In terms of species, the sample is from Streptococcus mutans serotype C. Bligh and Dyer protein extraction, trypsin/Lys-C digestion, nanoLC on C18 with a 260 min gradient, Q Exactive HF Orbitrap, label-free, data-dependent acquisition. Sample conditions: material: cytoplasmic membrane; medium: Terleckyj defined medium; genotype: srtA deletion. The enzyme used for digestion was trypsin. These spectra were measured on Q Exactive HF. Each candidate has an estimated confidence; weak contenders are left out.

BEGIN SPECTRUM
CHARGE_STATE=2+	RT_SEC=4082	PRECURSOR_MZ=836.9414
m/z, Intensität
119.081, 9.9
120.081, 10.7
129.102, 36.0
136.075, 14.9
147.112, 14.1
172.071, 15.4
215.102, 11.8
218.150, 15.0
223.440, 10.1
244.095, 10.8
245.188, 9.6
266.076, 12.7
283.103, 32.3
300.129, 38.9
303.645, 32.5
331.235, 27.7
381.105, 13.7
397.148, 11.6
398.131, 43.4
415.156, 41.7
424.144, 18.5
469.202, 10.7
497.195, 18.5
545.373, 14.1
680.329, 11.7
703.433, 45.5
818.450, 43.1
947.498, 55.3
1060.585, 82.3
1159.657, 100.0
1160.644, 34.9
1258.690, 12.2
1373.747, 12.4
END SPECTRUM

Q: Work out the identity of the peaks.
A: 147.112 is y1+ +K | 218.150 is y2+ +A | 331.235 is y3+ +I | 703.433 is y7+ | 818.450 is y8+ +D | 947.498 is y9+ +E | 1060.585 is y10+ +L | 1159.657 is y11+ +V | 1373.747 is y13+ +DV | 172.071 is b2+ +NG | 300.129 is b3+ +Q | 415.156 is b4+ +D | 129.102 is y1-H2O+ | 283.103 is b3-NH3+ | 397.148 is b4-H2O+ | 398.131 is b4-NH3+ | 497.195 is b5-NH3+ | 215.102 is int DV

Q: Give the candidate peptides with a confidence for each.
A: NGQDVVLEDGTTIIAK
Conf.: 99%

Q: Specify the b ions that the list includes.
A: b2, b3 and b4.

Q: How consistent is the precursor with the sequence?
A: With a calculated m/z of 836.9412, the error comes to +0.2 ppm.